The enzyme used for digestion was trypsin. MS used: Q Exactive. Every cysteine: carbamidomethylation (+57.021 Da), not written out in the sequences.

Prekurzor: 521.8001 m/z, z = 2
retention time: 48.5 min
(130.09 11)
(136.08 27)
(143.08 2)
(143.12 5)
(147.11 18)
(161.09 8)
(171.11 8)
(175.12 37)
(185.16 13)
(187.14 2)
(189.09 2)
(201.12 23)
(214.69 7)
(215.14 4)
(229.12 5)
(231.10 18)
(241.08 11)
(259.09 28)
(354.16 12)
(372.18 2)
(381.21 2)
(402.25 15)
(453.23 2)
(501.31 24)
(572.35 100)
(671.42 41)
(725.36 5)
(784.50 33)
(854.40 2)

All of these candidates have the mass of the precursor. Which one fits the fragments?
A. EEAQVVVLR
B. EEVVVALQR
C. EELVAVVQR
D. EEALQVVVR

C: EELVAVVQR. Matched b and y ions stand at 3 for A, 3 for B, 8 for C and 3 for D.

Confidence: almost certain
Matched peaks:
ion	m/z
internal VA-CO	143.12
internal VA	171.11
y1	175.12
a2	231.10
b2-H2O	241.08
b2	259.09
b3-H2O	354.16
b3	372.18
y3	402.25
b4-H2O	453.23
y4	501.31
y5	572.35
y6	671.42
y7	784.50